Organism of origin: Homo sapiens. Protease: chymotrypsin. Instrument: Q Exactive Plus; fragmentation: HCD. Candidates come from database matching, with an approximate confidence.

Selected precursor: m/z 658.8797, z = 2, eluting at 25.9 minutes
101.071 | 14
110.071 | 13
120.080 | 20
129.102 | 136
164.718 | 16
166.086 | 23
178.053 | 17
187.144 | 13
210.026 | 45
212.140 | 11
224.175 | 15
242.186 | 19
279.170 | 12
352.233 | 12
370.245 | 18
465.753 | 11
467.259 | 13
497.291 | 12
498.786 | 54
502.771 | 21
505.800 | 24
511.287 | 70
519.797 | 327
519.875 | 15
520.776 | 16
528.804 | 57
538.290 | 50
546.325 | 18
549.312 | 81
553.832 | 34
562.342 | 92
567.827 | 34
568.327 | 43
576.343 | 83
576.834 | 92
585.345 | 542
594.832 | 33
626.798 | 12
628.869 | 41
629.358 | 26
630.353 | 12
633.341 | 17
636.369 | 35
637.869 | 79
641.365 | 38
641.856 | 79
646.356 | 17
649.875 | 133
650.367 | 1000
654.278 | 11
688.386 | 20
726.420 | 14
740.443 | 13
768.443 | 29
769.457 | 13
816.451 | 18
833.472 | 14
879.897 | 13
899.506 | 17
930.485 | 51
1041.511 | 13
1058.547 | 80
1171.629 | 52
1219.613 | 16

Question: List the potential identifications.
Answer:
  KLQNQRGGRIF (high, 99%)

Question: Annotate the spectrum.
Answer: 101.071 immonium Q | 120.080 immonium F | 166.086 y1 | 224.175 b2-H2O | 242.186 b2 | 279.170 y2 | 352.233 b3-H2O | 370.245 b3 | 465.753 y8-NH3^2 | 467.259 b4-NH3 | 511.287 b9-NH3^2 | 519.797 b9^2 | 538.290 y9^2 | 549.312 y5 | 567.827 b10-NH3^2 | 568.327 b10-NH3^2 13C | 576.343 b10^2 | 594.832 y10^2 | 649.875 p-H2O^2 | 650.367 p-NH3^2 | 688.386 y6-NH3 | 768.443 b6 | 816.451 y7-NH3 | 833.472 y7 | 930.485 y8-NH3 | 1058.547 y9-NH3 | 1171.629 y10-NH3

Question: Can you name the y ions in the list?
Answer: y1, y2, y5, y7, y9 and y10.

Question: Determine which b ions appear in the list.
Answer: b2, b3, b6, b9 and b10.

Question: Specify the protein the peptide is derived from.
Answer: Ferritin heavy chain (FTH1, P02794), residues 72 to 82.

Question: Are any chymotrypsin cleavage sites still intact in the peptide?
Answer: 1 missed: after L2.